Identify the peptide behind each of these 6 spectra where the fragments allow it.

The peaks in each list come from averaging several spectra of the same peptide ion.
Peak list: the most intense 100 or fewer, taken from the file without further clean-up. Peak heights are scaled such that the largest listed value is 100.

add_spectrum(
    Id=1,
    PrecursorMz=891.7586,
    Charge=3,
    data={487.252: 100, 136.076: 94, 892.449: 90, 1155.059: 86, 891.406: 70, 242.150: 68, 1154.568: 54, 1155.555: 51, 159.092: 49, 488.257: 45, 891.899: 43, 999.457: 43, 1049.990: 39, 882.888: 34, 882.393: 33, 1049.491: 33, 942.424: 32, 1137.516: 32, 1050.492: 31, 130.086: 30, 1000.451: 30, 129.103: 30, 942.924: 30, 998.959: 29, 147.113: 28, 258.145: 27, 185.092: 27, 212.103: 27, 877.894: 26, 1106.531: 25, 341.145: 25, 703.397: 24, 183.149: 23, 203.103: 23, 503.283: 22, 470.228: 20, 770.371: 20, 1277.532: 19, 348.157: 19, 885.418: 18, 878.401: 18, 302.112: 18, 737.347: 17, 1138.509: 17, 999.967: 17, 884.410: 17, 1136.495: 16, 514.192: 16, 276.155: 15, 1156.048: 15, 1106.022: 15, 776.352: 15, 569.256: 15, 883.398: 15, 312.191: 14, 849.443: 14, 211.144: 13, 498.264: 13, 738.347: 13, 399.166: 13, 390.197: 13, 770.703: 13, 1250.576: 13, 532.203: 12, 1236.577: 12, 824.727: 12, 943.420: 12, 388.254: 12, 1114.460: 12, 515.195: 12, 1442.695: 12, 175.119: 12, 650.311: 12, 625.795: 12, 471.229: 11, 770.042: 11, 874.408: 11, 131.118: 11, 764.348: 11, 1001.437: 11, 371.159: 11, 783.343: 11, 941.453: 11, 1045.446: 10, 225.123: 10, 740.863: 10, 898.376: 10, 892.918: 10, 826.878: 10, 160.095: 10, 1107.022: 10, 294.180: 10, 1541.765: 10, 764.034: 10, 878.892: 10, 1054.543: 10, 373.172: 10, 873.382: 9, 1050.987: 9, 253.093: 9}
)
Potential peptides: {"TTYPLTIENC(cam)GYQETFTRPPER": "99%"}
Chemical formula: C117H177N31O39S
Calculated mass: 2672.2541 Da
Residues whose order the peaks leave open: N9-C10, Y12-R18, P19-E21
Labelled peaks:
- 136.076: immonium Y
- 175.119: y1
- 185.092: b2-H2O
- 203.103: b2
- 294.180: internal PLT-H2O
- 312.191: internal PLT
- 348.157: b3-H2O
- 498.264: y4
- 740.863: y12 2+
- 770.042: y19 3+
- 770.371: y19 3+ iso1
- 770.703: y19 3+ iso2
- 877.894: y14 2+
- 878.401: y14 2+ iso1
- 878.892: y14 2+ iso2
- 942.424: y15 2+
- 942.924: y15 2+ iso1
- 943.420: y15 2+ iso2
- 998.959: y16 2+
- 999.457: y16 2+ iso1
- 999.967: y16 2+ iso2
- 1049.491: y17 2+
- 1049.990: y17 2+ iso1
- 1050.492: y17 2+ iso2
- 1050.987: y17 2+ iso3
- 1106.022: y18 2+
- 1106.531: y18 2+ iso1
- 1107.022: y18 2+ iso2
- 1154.568: y19 2+
- 1155.059: y19 2+ iso1
- 1155.555: y19 2+ iso2
- 1156.048: y19 2+ iso3
- 1250.576: b11

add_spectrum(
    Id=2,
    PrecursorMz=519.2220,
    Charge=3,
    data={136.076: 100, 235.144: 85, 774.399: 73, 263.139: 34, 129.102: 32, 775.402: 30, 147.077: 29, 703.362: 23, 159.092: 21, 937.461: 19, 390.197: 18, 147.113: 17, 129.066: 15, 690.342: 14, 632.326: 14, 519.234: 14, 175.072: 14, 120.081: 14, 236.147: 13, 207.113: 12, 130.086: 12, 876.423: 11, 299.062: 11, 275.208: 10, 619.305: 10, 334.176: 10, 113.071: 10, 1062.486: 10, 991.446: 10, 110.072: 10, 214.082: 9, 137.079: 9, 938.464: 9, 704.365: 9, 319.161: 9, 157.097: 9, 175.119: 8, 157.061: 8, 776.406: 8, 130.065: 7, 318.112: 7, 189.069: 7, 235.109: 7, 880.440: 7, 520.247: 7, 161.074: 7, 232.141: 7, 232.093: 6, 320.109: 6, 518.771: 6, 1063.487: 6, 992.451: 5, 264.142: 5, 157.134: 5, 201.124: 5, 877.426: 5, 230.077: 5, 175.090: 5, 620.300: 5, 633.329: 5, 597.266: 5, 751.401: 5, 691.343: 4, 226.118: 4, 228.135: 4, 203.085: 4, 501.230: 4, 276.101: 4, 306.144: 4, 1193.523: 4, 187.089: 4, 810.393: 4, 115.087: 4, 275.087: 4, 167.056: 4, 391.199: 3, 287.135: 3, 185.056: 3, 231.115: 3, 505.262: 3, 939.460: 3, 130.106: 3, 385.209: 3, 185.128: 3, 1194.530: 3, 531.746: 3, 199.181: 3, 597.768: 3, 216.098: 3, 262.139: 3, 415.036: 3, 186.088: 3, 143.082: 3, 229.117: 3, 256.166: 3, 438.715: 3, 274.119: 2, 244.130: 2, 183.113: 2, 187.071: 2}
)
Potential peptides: {"SSGMMADWANDDKK": "99%"}
Chemical formula: C63H98N18O24S2
Calculated mass: 1554.6443 Da
Source protein: Ketol-acid reductoisomerase (NADP(+)) (ilvC, P05793)
Residues whose order the peaks leave open: none
Labelled peaks:
- 129.102: y1-H2O
- 130.086: y1-NH3
- 130.106: y1-H2O iso1
- 147.077: a2
- 147.113: y1
- 157.061: b2-H2O
- 159.092: immonium W
- 175.072: b2
- 214.082: b3-H2O
- 232.093: b3
- 244.130: y4-H2O 2+
- 275.208: y2
- 276.101: internal SGM
- 318.112: internal MAD
- 320.109: internal GMM
- 438.715: y7 2+
- 505.262: y4
- 531.746: y9 2+
- 597.266: y10 2+
- 597.768: y10 2+ iso1
- 619.305: y5
- 620.300: y5 iso1
- 690.342: y6
- 691.343: y6 iso1
- 876.423: y7
- 877.426: y7 iso1
- 991.446: y8
- 992.451: y8 iso1
- 1062.486: y9
- 1063.487: y9 iso1
- 1193.523: y10
- 1194.530: y10 iso1

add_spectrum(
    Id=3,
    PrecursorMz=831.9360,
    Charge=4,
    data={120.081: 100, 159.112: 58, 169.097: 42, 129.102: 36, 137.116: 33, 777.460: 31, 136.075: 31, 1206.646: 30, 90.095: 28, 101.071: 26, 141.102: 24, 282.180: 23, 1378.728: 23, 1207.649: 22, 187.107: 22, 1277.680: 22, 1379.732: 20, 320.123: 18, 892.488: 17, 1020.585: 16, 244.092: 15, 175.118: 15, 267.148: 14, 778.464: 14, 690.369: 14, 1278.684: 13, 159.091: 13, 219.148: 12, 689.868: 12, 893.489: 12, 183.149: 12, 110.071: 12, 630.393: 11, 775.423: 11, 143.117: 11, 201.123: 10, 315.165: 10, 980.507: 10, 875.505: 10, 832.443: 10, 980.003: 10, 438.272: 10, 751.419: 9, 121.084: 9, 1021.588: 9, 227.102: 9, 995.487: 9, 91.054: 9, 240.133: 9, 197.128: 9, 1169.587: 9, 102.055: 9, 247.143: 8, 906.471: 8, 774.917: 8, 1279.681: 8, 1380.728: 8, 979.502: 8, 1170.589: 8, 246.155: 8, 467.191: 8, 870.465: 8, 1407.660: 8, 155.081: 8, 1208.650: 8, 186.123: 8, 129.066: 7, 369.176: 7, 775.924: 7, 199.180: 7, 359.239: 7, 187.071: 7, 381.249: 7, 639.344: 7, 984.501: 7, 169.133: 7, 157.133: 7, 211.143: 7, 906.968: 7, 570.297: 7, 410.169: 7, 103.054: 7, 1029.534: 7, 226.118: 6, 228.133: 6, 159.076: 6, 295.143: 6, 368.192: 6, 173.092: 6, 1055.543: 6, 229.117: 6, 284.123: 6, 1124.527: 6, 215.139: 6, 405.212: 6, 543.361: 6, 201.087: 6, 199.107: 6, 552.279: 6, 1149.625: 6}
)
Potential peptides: {"SVQDGLKAANANVVFFDGITAGEKDFSALIAR": "99%"}
Chemical formula: C148H234N40O47
Calculated mass: 3323.7150 Da
Source protein: Leucine-specific-binding protein (livK, P04816)
Residues whose order the peaks leave open: S1-V2, D4-A9, F15-D17, G18-I19, A28-L29
Labelled peaks:
- 101.071: immonium Q
- 102.055: immonium E
- 120.081: immonium F
- 121.084: immonium F iso1
- 129.066: internal AG
- 155.081: internal TA-H2O
- 159.076: internal SA
- 159.112: a2
- 169.097: b2-H2O
- 173.092: internal TA
- 175.118: y1
- 187.071: internal GE
- 187.107: b2
- 197.128: internal IT-H2O
- 215.139: internal IT
- 219.148: internal VF-CO
- 228.133: internal VQ
- 244.092: internal QD
- 246.155: y2
- 247.143: internal VF
- 267.148: internal FF-CO
- 295.143: internal FF
- 315.165: b3
- 320.123: internal FDG
- 359.239: y3
- 410.169: internal FFD
- 467.191: internal FFDG
- 543.361: y5
- 630.393: y6
- 639.344: y12 2+
- 689.868: y13 2+
- 690.369: y13 2+ iso1
- 774.917: y15 2+
- 775.423: y15 2+ iso1
- 775.924: y15 2+ iso2
- 777.460: y7
- 778.464: y7 iso1
- 870.465: b9
- 892.488: y8
- 893.489: y8 iso1
- 979.502: y18 2+
- 980.003: y18 2+ iso1
- 980.507: y18 2+ iso2
- 984.501: b10
- 1020.585: y9
- 1021.588: y9 iso1
- 1055.543: b11
- 1149.625: y10
- 1169.587: b12
- 1170.589: b12 iso1
- 1206.646: y11
- 1207.649: y11 iso1
- 1208.650: y11 iso2
- 1277.680: y12
- 1278.684: y12 iso1
- 1279.681: y12 iso2
- 1378.728: y13
- 1379.732: y13 iso1
- 1380.728: y13 iso2

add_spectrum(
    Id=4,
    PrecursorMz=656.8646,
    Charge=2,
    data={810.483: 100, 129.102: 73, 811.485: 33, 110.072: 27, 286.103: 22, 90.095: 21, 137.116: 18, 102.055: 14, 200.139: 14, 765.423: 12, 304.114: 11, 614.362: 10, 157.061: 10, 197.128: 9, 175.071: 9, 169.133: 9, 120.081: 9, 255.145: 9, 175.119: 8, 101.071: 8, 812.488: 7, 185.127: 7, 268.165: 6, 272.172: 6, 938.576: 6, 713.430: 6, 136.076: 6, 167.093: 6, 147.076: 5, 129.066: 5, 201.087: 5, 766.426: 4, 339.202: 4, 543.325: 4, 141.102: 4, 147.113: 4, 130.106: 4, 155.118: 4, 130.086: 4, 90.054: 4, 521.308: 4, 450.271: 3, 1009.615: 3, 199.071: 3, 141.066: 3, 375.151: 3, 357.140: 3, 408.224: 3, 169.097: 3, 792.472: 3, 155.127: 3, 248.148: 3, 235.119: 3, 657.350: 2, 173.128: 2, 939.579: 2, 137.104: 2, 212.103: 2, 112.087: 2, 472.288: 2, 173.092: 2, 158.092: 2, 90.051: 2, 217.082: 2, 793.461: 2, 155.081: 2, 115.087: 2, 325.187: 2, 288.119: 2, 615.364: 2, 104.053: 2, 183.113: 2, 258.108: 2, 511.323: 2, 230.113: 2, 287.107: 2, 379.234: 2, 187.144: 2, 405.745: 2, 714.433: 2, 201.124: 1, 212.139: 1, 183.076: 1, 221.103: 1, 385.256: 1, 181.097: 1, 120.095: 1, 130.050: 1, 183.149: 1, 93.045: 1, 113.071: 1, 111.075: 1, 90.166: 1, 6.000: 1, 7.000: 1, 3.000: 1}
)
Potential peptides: {"SSEAKPVAASLPR": "99%"}
Chemical formula: C56H97N17O19
Calculated mass: 1311.7147 Da
Source protein: Protein TraV (traV, P41069)
Residues whose order the peaks leave open: none
Labelled peaks:
- 102.055: immonium E
- 112.087: immonium R-NH3
- 147.076: a2
- 157.061: b2-H2O
- 158.092: y1-NH3
- 175.071: b2
- 175.119: y1
- 212.103: internal AAS-H2O
- 230.113: internal AAS
- 255.145: y2-NH3
- 268.165: internal PVA
- 272.172: y2
- 286.103: b3-H2O
- 287.107: b3-H2O iso1
- 288.119: internal SEA
- 304.114: b3
- 339.202: internal PVAA
- 357.140: b4-H2O
- 375.151: b4
- 385.256: y3
- 405.745: y8 2+
- 472.288: y4
- 543.325: y5
- 614.362: y6
- 615.364: y6 iso1
- 713.430: y7
- 714.433: y7 iso1
- 792.472: y8-H2O
- 793.461: y8-NH3
- 810.483: y8
- 811.485: y8 iso1
- 812.488: y8 iso2
- 938.576: y9
- 939.579: y9 iso1
- 1009.615: y10

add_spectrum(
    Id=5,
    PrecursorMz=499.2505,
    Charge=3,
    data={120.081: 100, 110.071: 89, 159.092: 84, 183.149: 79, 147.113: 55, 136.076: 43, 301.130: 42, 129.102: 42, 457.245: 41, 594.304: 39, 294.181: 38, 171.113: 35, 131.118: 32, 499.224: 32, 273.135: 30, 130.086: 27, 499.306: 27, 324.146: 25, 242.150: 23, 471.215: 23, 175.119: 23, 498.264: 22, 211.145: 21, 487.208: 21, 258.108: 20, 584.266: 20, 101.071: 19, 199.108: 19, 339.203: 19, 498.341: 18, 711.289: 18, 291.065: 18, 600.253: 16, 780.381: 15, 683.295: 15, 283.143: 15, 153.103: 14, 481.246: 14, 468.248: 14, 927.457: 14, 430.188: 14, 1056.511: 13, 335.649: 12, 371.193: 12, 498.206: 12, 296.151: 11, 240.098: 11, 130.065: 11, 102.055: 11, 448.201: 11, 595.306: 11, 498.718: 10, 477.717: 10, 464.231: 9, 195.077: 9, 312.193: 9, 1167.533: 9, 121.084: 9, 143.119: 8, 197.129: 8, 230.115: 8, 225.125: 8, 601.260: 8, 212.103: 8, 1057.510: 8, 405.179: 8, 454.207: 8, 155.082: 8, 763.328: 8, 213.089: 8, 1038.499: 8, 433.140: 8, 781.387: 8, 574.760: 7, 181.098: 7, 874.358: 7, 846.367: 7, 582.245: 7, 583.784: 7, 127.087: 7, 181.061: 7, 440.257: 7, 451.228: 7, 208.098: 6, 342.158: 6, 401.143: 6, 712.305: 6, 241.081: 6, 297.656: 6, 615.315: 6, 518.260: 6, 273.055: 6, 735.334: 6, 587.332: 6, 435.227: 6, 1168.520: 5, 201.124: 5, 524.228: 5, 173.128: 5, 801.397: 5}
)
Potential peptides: {"TPLQEFWHYFK": "99%"}
Chemical formula: C75H98N16O17
Calculated mass: 1494.7296 Da
Source protein: Dipeptide transport system permease protein DppC (dppC, P0AEG1)
Residues whose order the peaks leave open: T1-P2
Labelled peaks:
- 101.071: immonium Q
- 102.055: immonium E
- 110.071: immonium H
- 120.081: immonium F
- 121.084: immonium F iso1
- 129.102: y1-H2O
- 130.086: y1-NH3
- 136.076: immonium Y
- 147.113: y1
- 159.092: immonium W
- 171.113: a2
- 181.098: b2-H2O
- 183.149: internal PL-CO
- 199.108: b2
- 211.145: internal PL
- 230.115: internal QE-CO
- 240.098: internal QE-H2O
- 242.150: internal LQ
- 258.108: internal QE
- 273.135: internal HY-CO
- 294.181: y2
- 296.151: internal WH-CO
- 297.656: y4 2+
- 301.130: internal HY
- 312.193: b3
- 324.146: internal WH
- 339.203: internal PLQ
- 371.193: internal LQE
- 405.179: internal QEF
- 440.257: b4
- 448.201: internal HYF
- 457.245: y3
- 464.231: y6 2+
- 468.248: internal PLQE
- 471.215: internal FWH
- 487.208: internal WHY
- 518.260: internal LQEF
- 583.784: y8-H2O 2+
- 584.266: y8-NH3 2+
- 594.304: y4
- 595.306: y4 iso1
- 600.253: internal EFWH
- 601.260: internal EFWH iso1
- 615.315: internal PLQEF
- 780.381: y5
- 781.387: y5 iso1
- 801.397: internal PLQEFW
- 927.457: y6
- 1038.499: y7-H2O
- 1056.511: y7
- 1057.510: y7 iso1
- 1167.533: y8-NH3
- 1168.520: y8-NH3 iso1

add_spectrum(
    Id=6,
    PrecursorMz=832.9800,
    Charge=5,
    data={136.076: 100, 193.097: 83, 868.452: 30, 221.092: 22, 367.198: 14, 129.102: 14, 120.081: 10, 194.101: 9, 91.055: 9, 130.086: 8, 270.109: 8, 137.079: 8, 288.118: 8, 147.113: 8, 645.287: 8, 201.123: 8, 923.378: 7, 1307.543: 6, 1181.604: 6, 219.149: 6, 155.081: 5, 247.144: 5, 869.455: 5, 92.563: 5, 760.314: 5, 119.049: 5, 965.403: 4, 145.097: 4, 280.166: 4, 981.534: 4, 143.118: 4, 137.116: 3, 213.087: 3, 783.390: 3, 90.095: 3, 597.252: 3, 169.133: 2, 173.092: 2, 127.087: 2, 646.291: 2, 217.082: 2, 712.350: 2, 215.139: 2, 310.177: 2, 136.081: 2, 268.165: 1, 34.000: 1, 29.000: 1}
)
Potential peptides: {"TAN(deam)MISFCADAIGIRDDMYLGAGN(deam)AYMREVGAALDDGYK": "60%", "something unlisted": "40%"}
Labelled peaks:
- 120.081: immonium F
- 129.102: y1-H2O
- 130.086: y1-NH3
- 136.076: immonium Y
- 137.079: immonium Y iso1
- 145.097: a2
- 147.113: y1
- 155.081: b2-H2O
- 173.092: b2
- 193.097: internal GY-CO
- 194.101: internal GY-CO iso1
- 201.123: internal IS
- 221.092: internal GY
- 270.109: b3-H2O
- 288.118: b3
- 310.177: y2
- 367.198: y3
- 597.252: y5

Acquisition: Sample from Escherichia coli. Fragmentation used: HCD.